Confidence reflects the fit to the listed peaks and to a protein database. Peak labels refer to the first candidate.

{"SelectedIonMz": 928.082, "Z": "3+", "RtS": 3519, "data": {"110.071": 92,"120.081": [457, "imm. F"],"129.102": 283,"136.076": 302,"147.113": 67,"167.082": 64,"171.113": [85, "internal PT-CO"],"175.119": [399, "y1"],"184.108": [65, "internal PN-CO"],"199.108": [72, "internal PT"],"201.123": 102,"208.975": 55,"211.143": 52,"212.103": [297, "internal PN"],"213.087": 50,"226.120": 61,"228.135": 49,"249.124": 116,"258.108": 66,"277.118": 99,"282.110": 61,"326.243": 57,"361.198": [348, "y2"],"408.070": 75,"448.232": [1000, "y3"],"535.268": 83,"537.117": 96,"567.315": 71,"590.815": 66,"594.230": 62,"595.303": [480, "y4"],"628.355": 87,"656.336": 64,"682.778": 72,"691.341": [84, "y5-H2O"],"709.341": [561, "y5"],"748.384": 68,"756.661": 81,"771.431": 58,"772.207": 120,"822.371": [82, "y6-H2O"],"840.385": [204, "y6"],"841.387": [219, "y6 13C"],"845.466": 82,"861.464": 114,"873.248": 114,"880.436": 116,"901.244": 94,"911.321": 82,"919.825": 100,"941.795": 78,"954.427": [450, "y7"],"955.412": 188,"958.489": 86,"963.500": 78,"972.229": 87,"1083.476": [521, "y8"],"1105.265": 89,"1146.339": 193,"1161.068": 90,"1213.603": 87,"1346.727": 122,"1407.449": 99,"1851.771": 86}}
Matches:
1. QQRAGDWKC[Carbamidomethyl]PNPTC[Carbamidomethyl]ENMNFSWR (confidence 90%)
Modifications: carbamidomethylation on C9 and carbamidomethylation on C14 | Intensity explained: 54% | Taxon: Homo sapiens | Observed mass: 2781.224 Da | Order not fixed by the main ion series: Q1-C14

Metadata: The material is from Homo sapiens. Tandem mass spectra were obtained by HCD.